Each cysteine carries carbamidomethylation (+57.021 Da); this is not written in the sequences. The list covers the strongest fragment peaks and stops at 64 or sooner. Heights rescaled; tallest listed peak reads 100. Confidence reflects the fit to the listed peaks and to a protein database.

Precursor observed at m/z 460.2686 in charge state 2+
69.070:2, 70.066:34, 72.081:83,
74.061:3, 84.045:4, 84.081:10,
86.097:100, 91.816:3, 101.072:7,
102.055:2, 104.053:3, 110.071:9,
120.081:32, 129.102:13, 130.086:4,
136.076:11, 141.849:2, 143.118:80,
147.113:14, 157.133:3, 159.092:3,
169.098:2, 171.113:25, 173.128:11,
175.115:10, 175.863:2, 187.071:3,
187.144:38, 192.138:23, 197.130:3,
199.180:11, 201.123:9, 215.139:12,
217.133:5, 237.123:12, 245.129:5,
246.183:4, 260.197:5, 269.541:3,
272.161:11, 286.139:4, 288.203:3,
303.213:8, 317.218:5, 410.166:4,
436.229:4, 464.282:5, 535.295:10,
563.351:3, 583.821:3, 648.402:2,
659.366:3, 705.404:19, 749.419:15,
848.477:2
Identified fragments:
m/z 147.11: y1 +K
m/z 260.20: y2 +L
m/z 317.22: y3 +G
m/z 464.28: y4 +F
m/z 563.35: y5 +V
m/z 749.42: y7 +AD
m/z 171.11: b2 +AV
m/z 129.10: y1-H2O
m/z 130.09: y1-NH3
m/z 143.12: a2
m/z 187.07: internal AD
m/z 286.14: internal VAD
m/z 72.08: Imm-V
m/z 84.08: Imm-K-NH3
m/z 86.10: Imm-L/I
m/z 120.08: Imm-F
Assignment: AVADVFGLK
Confidence: 90%
Modifications: none | Calculated mass: 918.5175 Da | Intensity explained: 57% | Cleavages seen: 6 of 8 | Measured neutral mass: 918.523 Da | Order not shown by the fragments: A1-V2, A3-D4

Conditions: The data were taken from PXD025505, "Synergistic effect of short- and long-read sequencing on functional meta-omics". Experimental condition: organism: human gut metagenome; material: feces; clinical group: healthy; extract: protein fraction from sequential DNA/RNA/protein extraction, in-gel tryptic digest. Proteins were subjected to digestion with trypsin. Instrument used: Q Exactive HF.